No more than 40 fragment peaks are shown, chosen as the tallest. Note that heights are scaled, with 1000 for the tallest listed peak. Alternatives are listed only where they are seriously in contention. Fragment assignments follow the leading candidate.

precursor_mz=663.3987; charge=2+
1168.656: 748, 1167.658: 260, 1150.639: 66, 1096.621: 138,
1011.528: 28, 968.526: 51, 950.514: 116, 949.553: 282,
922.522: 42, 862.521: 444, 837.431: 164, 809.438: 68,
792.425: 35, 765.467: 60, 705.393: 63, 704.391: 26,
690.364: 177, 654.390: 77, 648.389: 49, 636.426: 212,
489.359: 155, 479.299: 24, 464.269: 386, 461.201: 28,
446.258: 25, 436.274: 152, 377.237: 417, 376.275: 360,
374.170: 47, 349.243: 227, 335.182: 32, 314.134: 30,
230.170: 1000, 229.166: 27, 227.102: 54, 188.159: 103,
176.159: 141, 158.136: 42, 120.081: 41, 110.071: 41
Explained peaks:
- 120.08: imm(F)
- 227.10: internal-PE
- 230.17: tag ion
- 314.13: internal-SPE
- 349.24: a1
- 374.17: internal-PEF
- 376.28: y1
- 377.24: b1
- 436.27: a2
- 446.26: b2-H2O
- 461.20: internal-SPEF
- 464.27: b2
- 489.36: y2
- 636.43: y3
- 654.39: p-H2O++
- 690.36: b4
- 765.47: y4
- 809.44: a5
- 837.43: b5
- 862.52: y5
- 922.52: a6
- 949.55: y6
- 950.51: b6
Proposed sequence: [+229.1629]-FSPEFLK[+229.1629]
Confidence in the match: 99%
Runners-up: none close
Elemental formula: C59[13C]8H102N10[15N]2O15
Precursor error: +2.4 ppm
Cleavages seen: 6 of 6
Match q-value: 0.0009
Protein's organism: Nematostella vectensis
Measured neutral mass: 1324.783 Da
Order not fixed by the main ion series: none

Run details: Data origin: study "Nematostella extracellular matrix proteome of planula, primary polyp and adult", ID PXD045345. Species sampled: Nematostella vectensis. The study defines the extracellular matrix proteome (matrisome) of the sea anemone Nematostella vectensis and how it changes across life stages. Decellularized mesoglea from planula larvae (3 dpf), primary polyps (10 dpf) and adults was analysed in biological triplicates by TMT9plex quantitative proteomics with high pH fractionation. The digesting enzyme was trypsin. What were the spectra measured on? Q Exactive.